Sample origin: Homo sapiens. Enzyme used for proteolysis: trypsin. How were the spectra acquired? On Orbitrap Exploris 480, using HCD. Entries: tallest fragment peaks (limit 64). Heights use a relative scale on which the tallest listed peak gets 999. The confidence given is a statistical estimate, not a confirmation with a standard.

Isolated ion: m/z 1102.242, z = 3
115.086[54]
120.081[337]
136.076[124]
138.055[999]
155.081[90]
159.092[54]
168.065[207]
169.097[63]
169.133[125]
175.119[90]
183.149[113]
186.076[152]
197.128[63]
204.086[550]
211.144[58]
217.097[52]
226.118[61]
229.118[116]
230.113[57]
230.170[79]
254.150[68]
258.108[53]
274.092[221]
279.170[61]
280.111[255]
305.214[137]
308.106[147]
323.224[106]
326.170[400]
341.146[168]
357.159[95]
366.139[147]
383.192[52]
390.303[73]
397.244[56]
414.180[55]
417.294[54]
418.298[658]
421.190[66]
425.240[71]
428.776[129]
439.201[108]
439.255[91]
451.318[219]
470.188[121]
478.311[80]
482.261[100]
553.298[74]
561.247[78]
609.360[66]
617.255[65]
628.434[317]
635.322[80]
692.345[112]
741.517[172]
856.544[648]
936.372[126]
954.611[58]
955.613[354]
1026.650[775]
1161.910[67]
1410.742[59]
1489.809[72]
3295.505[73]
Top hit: [+304.2071]-LPIIDVAPLDVGAPDQEFGFDVGPVC[+57.0215]FL
Assignment confidence: highly likely, 90%
Close rivals: -
PTMs: a TMTpro tag on the N-terminus and carbamidomethylation on C26; Elemental formula: C148[13C]7H235N31[15N]2O44S; Calculated mass: 3303.7062 Da; Backbone bonds with an ion: 10 of 27; Source protein: Collagen alpha-1(I) chain (COL1A1, P02452); Protein positions: 1437-1464; Organism: Homo sapiens; Residues whose order the peaks leave open: P2-I3, P8-V22, P24-V25, F27-L28
Assignments: 120.081 immonium F, 226.118 int GAP, 254.150 int VGP, 279.170 y(2), 305.214 tag ion, 326.170 int PLD, 341.146 int PDQ, 357.159 int PVC[+57.0215], 383.192 int DVAP, 390.303 a(1), 414.180 int GPVC[+57.0215], 418.298 b(1), 421.190 y(3)-18, 425.240 int PLDV, 439.201 y(3), 439.255 int PIID, 470.188 int PDQE, 482.261 int PLDVG, 553.298 int PLDVGA, 609.360 int PIIDVA, 617.255 int PDQEF, 628.434 b(3), 635.322 y(5), 692.345 y(6), 741.517 b(4), 856.544 b(5), 955.613 b(6), 1026.650 b(7)